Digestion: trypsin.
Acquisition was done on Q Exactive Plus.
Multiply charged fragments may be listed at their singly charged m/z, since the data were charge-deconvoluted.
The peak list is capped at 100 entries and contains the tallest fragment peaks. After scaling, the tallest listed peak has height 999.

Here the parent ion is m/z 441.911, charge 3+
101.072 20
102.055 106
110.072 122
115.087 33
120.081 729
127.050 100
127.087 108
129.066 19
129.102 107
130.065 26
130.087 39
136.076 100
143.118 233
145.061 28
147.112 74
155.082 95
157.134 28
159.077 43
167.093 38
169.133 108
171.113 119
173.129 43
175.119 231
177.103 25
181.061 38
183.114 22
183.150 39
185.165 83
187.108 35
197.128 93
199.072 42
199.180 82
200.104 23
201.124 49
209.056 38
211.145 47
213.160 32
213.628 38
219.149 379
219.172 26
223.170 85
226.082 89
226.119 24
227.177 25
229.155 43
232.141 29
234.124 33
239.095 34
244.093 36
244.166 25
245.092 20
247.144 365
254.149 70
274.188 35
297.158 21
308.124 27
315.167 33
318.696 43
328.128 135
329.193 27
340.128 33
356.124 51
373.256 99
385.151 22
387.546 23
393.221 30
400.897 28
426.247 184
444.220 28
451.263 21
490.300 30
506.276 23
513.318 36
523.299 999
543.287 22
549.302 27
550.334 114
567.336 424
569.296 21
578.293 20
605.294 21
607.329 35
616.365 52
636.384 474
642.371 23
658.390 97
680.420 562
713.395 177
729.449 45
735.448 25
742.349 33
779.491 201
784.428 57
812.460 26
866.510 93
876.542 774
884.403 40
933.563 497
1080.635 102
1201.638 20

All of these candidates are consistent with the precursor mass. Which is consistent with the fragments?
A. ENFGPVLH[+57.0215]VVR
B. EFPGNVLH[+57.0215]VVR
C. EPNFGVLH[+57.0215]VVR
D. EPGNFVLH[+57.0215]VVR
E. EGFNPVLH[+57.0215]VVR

Chosen: A (ENFGPVLH[+57.0215]VVR). The b and y ion matches total 10 for A, 6 for B, 6 for C, 6 for D and 7 for E.

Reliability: 0.90
Marked peaks:
- a(1), 102.06
- imm(H), 110.07
- imm(F), 120.08
- y(1), 175.12
- b(2)-H2O, 226.08
- b(2), 244.09
- internal GPV, 254.15
- y(2), 274.19
- y(3), 373.26
- y(4), 567.34
- y(5), 680.42
- y(6), 779.49
- y(7), 876.54
- y(8), 933.56
- y(9), 1080.64